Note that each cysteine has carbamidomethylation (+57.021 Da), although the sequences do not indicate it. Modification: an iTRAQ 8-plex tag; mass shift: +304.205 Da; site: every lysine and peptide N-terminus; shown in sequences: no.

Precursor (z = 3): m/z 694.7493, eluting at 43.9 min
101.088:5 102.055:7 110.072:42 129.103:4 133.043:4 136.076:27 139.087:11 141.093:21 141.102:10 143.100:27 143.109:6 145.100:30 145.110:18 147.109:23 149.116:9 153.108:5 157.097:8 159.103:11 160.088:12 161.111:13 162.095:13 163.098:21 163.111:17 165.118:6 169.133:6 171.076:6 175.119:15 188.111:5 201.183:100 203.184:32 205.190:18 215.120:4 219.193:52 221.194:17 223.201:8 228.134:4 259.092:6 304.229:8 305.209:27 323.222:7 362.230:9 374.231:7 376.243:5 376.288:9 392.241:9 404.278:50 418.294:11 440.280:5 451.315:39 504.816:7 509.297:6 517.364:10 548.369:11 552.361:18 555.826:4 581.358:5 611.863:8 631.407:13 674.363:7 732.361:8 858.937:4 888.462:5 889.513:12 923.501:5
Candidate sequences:
* VINYEEFKK (confidence 0.98)
Molecular formula: C76[13C]21H156N21[15N]3O25; Monoisotopic mass: 2081.2289 Da; Precursor error: -1.4 ppm; Bonds covered: 5 of 8; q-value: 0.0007; Order not shown by the fragments: Y4-E5, E6-K8
What each peak is: 404.278 b1 | 451.315 y1 | 305.209 tag ion | 136.076 immonium Y | 631.407 b3 | 517.364 b2 | 376.288 a1 | 102.055 immonium E | 923.501 b5

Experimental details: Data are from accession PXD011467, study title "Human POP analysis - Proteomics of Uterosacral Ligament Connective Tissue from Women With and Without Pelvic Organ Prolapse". Taxon: Homo sapiens. Experimental condition: material: uterosacral ligament connective tissue. Protein digestion was performed with trypsin. Instrument: Q Exactive.